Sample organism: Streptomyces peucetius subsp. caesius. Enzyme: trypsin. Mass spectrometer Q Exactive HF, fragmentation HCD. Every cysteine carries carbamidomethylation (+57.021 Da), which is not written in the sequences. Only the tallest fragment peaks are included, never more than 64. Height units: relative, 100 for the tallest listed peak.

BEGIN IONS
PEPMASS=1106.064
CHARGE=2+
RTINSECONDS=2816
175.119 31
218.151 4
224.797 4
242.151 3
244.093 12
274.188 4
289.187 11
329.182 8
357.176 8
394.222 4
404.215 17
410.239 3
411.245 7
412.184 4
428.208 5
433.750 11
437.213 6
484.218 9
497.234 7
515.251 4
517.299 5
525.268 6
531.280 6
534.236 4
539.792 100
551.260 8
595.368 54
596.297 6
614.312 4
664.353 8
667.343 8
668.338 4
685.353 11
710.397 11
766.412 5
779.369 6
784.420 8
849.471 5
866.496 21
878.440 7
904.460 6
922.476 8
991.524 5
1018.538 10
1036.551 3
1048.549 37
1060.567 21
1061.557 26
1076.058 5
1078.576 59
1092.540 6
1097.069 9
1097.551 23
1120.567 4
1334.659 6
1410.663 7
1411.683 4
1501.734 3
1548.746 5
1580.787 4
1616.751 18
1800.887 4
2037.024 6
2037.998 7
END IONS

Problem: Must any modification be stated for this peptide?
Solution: No, nothing to report.

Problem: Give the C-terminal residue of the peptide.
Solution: The residue is arginine (R).

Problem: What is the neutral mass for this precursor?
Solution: Take the m/z, subtract 1.00728, multiply what remains by 2, and you get 2210.113 Da.

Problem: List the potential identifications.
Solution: DAGIASVAVYADPDRDALHVR (confidence 0.99)

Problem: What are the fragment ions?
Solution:
m/z 175.12: y1
m/z 242.15: internal AGI
m/z 244.09: b3
m/z 274.19: y2
m/z 329.18: a4
m/z 357.18: b4
m/z 394.22: y3-NH3
m/z 411.25: y3
m/z 428.21: b5
m/z 437.21: internal DALH
m/z 484.22: internal DPDR
m/z 497.23: b6-H2O
m/z 515.25: b6
m/z 595.37: y5
m/z 596.30: b7-H2O
m/z 614.31: b7
m/z 667.34: b8-H2O
m/z 668.34: internal PDRDAL
m/z 685.35: b8
m/z 710.40: y6
m/z 766.41: b9-H2O
m/z 784.42: b9
m/z 849.47: y7-NH3
m/z 866.50: y7
m/z 1048.55: y20++
m/z 1060.57: y9-H2O
m/z 1061.56: y9-NH3
m/z 1078.58: y9
m/z 1097.07: precursor-H2O++
m/z 1097.55: precursor-NH3++
m/z 1410.66: y12-NH3
m/z 1501.73: b15
m/z 1580.79: y14-NH3
m/z 1616.75: b16
m/z 1800.89: b18
m/z 2037.02: b20

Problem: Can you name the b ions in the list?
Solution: b3, b4, b5, b6, b7, b8, b9, b15, b16, b18 and b20.

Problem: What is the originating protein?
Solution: biotin carboxylase (OGH68_23045, A0ABY6IAS3), residues 22 to 42.

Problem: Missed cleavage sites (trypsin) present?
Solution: Missed after R15; count 1.

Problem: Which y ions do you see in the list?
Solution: y1, y2, y3, y5, y6, y7, y9 and y20.